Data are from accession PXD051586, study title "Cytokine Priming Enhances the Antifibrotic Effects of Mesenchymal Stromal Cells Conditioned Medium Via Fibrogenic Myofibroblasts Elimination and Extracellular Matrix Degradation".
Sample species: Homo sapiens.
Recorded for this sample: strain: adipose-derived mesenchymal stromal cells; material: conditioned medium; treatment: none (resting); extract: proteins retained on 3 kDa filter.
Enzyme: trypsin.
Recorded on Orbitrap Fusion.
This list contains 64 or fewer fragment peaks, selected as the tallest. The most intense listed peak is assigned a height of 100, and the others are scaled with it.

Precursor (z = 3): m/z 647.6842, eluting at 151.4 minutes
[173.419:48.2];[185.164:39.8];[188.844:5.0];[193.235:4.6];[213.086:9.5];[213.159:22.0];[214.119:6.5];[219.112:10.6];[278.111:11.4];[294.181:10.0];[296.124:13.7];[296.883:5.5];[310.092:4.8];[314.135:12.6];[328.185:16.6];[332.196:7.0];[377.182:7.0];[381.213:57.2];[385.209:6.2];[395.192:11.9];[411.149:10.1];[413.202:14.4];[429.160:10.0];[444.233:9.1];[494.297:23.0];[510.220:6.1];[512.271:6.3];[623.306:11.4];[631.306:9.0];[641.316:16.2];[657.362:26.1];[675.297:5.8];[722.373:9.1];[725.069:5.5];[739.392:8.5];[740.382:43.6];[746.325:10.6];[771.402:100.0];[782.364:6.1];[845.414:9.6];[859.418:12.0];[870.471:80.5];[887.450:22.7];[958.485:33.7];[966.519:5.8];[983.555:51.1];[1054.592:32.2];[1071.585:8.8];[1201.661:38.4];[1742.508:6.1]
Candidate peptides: {"VLDPN(deam)TVFALVNYISFK": "95%"}
Share of listed intensity explained: 79%
Backbone bonds with an ion: 12 of 16
From protein: Alpha-1-antiproteinase (SERPINA1, P34955)
Species: Bos taurus
Measured neutral mass: 1940.031 Da
Order not shown by the fragments: V1-L2, P4-T6, F16-K17
Ion assignments: 185.16 a2; 213.09 int DP; 213.16 b2; 214.12 int VN; 219.11 int FA; 278.11 int NY; 294.18 y2; 296.12 int PN(deam)T-H2O; 314.14 int PN(deam)T; 328.19 b3; 332.20 int FAL; 377.18 int VNY; 381.21 y3; 413.20 int PN(deam)TV; 429.16 int DPN(deam)T; 494.30 y4; 623.31 b6-H2O; 631.31 int PN(deam)TVFA; 641.32 b6; 657.36 y5; 722.37 b7-H2O; 740.38 b7; 771.40 y6; 870.47 y7; 887.45 b8; 958.49 b9; 983.56 y8; 1054.59 y9; 1201.66 y10